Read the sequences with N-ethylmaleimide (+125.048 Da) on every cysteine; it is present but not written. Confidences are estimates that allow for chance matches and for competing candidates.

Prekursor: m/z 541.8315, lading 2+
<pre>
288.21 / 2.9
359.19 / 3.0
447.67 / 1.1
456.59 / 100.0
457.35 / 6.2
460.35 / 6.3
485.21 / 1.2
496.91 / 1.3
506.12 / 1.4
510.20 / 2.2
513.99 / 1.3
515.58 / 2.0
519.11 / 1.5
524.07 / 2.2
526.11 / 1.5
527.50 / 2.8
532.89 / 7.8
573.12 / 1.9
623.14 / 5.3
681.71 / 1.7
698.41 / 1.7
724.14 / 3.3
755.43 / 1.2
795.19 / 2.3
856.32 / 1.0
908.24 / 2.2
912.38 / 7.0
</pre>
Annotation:
* 288.21 = y2 +LR
* 359.19 = y3 +A
* 460.35 = y4 +T
* 912.38 = y8
* 456.59 = y8++
* 510.20 = b5
* 623.14 = b6 +L
* 724.14 = b7 +T
* 795.19 = b8 +A
* 908.24 = b9 +L
* 532.89 = p-H2O++
Assignment: GIPELLTALR - 99%
Monoisotopic mass: 1081.6495 Da; Residues the ladder does not order: G1-I2, P3-L5

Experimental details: Protease: trypsin. Note that the data were acquired on Orbitrap Fusion Lumos with CID fragmentation. Fragments were measured at unit resolution, so match them within 0.5 m/z.